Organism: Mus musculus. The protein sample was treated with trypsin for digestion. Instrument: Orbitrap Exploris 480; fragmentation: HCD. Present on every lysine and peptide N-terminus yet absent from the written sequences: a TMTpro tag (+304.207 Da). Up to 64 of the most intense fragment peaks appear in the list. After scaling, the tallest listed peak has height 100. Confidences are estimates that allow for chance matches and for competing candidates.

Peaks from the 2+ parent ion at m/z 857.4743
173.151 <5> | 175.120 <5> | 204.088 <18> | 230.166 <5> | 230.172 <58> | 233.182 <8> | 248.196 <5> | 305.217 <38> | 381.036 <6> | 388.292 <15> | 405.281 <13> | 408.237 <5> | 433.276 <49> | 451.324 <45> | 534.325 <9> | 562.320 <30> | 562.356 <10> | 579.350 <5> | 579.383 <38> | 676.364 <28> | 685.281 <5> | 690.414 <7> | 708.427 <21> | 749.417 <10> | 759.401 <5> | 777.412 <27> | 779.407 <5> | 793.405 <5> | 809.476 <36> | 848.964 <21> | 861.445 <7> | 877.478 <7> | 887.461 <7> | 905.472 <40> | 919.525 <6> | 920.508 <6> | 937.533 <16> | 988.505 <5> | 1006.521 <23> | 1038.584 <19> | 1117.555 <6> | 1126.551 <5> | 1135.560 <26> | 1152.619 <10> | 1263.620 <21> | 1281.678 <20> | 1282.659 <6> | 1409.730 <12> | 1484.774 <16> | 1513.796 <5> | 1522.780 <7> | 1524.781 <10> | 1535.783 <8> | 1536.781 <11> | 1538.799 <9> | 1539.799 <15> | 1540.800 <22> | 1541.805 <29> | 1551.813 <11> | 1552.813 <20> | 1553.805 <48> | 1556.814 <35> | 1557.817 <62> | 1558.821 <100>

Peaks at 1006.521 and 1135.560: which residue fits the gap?
The residue matching the gap of 129.039 is glutamate (E), residue mass 129.043.

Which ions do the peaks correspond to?
451.324: y(1) +K; 579.383: y(2) +Q; 708.427: y(3) +E; 809.476: y(4) +T; 937.533: y(5) +Q; 1038.584: y(6) +T; 1152.619: y(7) +N; 1281.678: y(8) +E; 433.276: b(1) +Q; 562.320: b(2) +E; 676.364: b(3) +N; 777.412: b(4) +T; 905.472: b(5) +Q; 1006.521: b(6) +T; 1135.560: b(7) +E; 1263.620: b(8) +Q; 562.356: y(2)-NH3; 690.414: y(3)-H2O; 919.525: y(5)-H2O; 920.508: y(5)-NH3; 759.401: b(4)-H2O; 887.461: b(5)-H2O; 988.505: b(6)-H2O; 1117.555: b(7)-H2O; 405.281: a(1); 534.325: a(2); 749.417: a(4); 877.478: a(5); 848.964: p-NH3^2+; 305.217: tag ion

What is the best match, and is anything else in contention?
QENTQTEQK (prob. 0.99)

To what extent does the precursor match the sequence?
The m/z calculates to 857.4668, so the error is +8.8 ppm.

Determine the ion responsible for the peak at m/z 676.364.
m/z: 676.364 | Ion: b(3) | Description: the first 3 residues (QEN), charge 1+